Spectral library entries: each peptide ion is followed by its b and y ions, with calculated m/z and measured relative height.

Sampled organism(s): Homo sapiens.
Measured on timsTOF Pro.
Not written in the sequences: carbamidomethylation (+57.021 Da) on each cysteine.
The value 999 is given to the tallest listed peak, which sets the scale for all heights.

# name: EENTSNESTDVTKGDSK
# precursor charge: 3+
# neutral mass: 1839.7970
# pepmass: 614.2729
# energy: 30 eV
mz | rel. int. | ion
:-: | :-: | :-:
373.1354 | 866 | b3+
406.1932 | 571 | y4+
583.7804 | 999 | y11++
635.3359 | 449 | y6+
684.3179 | 500 | y13++
734.4043 | 459 | y7+
734.8417 | 550 | y14++
791.8632 | 754 | y15++
849.4312 | 285 | y8+
950.4789 | 826 | y9+
1037.5110 | 224 | y10+
1166.5536 | 887 | y11+

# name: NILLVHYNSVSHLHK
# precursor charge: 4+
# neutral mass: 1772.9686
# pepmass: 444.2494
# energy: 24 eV
mz | rel. int. | ion
:-: | :-: | :-:
397.2558 | 514 | y3+
542.7803 | 999 | y9++
611.3098 | 450 | y10++
621.3467 | 281 | y5+
660.8440 | 633 | y11++

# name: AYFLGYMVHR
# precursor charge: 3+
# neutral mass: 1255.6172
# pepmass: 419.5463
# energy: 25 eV
mz | rel. int. | ion
:-: | :-: | :-:
235.1077 | 699 | b2+
312.1779 | 561 | y2+
411.2463 | 607 | y3+
438.2314 | 999 | y7++
542.2867 | 385 | y4+
705.3501 | 561 | y5+
762.3716 | 470 | y6+
875.4556 | 340 | y7+

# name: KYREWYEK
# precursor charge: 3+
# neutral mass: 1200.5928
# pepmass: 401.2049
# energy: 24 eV
mz | rel. int. | ion
:-: | :-: | :-:
276.1554 | 872 | y2+
439.2187 | 577 | y3+
528.2509 | 510 | b7++
537.2562 | 999 | y7++
577.3093 | 563 | b4+
625.2980 | 784 | y4+
763.3886 | 241 | b5+

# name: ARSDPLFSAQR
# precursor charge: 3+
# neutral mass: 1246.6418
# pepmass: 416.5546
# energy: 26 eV
mz | rel. int. | ion
:-: | :-: | :-:
215.6059 | 426 | b4++
374.2146 | 401 | y3+
430.2045 | 933 | b4+
461.2467 | 999 | y4+
527.2573 | 360 | b5+
608.3151 | 791 | y5+
640.3413 | 259 | b6+
721.3992 | 274 | y6+
787.4097 | 345 | b7+

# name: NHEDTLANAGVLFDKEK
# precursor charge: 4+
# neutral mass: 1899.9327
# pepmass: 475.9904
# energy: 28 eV
mz | rel. int. | ion
:-: | :-: | :-:
381.1517 | 67 | b3+
404.2504 | 396 | y3+
496.1786 | 637 | b4+
597.2263 | 999 | b5+
666.3457 | 416 | y5+
710.3104 | 382 | b6+
779.4298 | 67 | y6+
781.3475 | 168 | b7+
878.4982 | 168 | y7+
935.5197 | 429 | y8+

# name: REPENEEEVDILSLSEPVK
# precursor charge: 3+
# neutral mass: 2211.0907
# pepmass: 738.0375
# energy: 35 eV
mz | rel. int. | ion
:-: | :-: | :-:
286.1510 | 429 | b2+
343.2340 | 243 | y3+
472.2766 | 393 | y4+
507.2122 | 787 | b8++
512.2463 | 928 | b4+
556.7463 | 314 | b9++
559.3086 | 336 | y5+
614.2598 | 283 | b10++
626.2892 | 265 | b5+
670.8019 | 380 | b11++
672.3926 | 318 | y6+
729.3903 | 327 | y13++
755.3318 | 999 | b6+
759.4247 | 473 | y7+
872.5088 | 212 | y8+
884.3745 | 296 | b7+
985.5928 | 464 | y9+
1013.4171 | 292 | b8+
1100.6198 | 358 | y10+
1112.4855 | 491 | b9+
1227.5125 | 102 | b10+
1340.5964 | 208 | b11+

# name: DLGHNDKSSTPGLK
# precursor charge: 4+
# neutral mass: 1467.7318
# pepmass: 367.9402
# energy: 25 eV
mz | rel. int. | ion
:-: | :-: | :-:
260.1969 | 999 | y2+
317.2183 | 400 | y3+
414.2711 | 400 | y4+
423.1987 | 478 | b4+
537.2416 | 547 | b5+
605.2784 | 252 | b12++
689.3828 | 782 | y7+
867.3955 | 521 | b8+

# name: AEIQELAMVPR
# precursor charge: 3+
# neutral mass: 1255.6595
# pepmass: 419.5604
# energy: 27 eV
mz | rel. int. | ion
:-: | :-: | :-:
272.1717 | 318 | y2+
287.1625 | 414 | y5++
314.1711 | 431 | b3+
371.2401 | 999 | y3+
442.2296 | 307 | b4+
502.2806 | 988 | y4+
571.2722 | 301 | b5+
573.3177 | 698 | y5+
593.3184 | 57 | y10++
684.3563 | 403 | b6+
686.4018 | 261 | y6+
815.4444 | 539 | y7+
943.5030 | 392 | y8+